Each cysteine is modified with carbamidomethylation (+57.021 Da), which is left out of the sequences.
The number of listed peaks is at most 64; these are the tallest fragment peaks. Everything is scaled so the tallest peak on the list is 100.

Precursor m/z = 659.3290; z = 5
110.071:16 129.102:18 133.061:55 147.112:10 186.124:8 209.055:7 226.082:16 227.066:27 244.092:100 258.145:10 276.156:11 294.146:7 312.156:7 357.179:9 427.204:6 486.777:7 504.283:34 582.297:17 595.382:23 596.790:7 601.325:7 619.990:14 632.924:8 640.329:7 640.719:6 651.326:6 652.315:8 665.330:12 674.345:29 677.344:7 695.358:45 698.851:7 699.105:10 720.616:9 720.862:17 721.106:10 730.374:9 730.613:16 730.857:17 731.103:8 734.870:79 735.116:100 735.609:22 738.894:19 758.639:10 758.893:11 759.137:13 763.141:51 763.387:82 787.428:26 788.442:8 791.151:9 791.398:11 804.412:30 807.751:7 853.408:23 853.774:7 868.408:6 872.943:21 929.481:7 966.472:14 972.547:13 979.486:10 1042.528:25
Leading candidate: DQLGSSFHSHLPELHMFQTQGKIGNQVEK
Certainty: secure
Calculated mass: 3291.6095 Da
Mass error: -0.3 ppm
Matched intensity: 42%
Bonds covered: 14 of 28
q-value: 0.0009
Precursor neutral mass: 3291.609 Da
Residues whose order the peaks leave open: D1-Q2, G4-H8, S9-L11, P12-E13, F17-Q18, T19-Q20, G21-K22, G24-V27
Fragment assignments: 110.071 (immonium H); 129.102 (y1-H2O); 147.112 (y1); 186.124 (int(GK)); 226.082 (b2-H2O); 227.066 (b2-NH3); 244.092 (b2); 258.145 (y2-H2O); 276.156 (y2); 357.179 (b3); 486.777 (y9++); 582.297 (y15+++); 601.325 (y11++); 619.990 (y16+++); 674.345 (y6); 695.358 (y18+++); 730.374 (y13-NH3++); 738.894 (y13++); 787.428 (y7); 788.442 (y7 M+1); 804.412 (y14++); 807.751 (y21+++); 872.943 (y15++); 929.481 (y16++); 972.547 (y9); 979.486 (y26+++); 1042.528 (y18++)

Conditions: Sample details: run type: standard; material: synthetic tryptic peptide pool. The peptide ions were fragmented by HCD; the mass spectrometer was Orbitrap Fusion ETD. Material: synthetic peptides.